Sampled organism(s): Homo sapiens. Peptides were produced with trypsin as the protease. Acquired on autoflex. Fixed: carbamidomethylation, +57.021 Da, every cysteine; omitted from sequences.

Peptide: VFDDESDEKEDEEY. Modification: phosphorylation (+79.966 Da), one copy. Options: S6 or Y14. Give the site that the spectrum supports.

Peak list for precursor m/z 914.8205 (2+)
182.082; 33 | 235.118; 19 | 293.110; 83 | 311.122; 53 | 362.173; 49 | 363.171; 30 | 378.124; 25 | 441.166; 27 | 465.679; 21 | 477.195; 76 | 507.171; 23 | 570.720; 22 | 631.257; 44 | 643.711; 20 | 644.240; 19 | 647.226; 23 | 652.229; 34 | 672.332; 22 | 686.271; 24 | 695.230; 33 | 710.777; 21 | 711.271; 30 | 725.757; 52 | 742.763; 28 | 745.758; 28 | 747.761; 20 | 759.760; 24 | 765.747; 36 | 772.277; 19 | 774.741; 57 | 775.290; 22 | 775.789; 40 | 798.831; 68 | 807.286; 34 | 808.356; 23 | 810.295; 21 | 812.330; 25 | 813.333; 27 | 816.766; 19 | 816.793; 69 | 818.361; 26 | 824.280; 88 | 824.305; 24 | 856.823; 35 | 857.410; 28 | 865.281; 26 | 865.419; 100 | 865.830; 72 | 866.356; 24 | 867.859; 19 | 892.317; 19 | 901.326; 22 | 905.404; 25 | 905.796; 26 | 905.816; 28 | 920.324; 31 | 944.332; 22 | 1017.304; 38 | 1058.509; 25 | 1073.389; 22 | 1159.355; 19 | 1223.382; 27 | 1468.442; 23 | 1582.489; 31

The position is S6, as in VFDDES[+79.9663]DEKEDEEY. y2 at 311.122, b13++ at 824.280 and b8 at 1017.304: consistent with S6, not with Y14.

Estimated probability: 99%
Peak assignments: 182.082 [y1], 293.110 [y2-H2O], 311.122 [y2], 362.173 [b3], 477.195 [b4], 507.171 [internal FDDE], 695.230 [b11++], 710.777 [b12-H3PO4++], 742.763 [y12-H3PO4++], 759.760 [b12++], 775.290 [b13-H3PO4++], 775.789 [b13-H3PO4++ iso1], 812.330 [y6], 824.280 [b13++], 865.281 [y13++], 865.830 [p-H3PO4++], 905.816 [p-H2O++], 1017.304 [b8], 1223.382 [y9], 1582.489 [y12]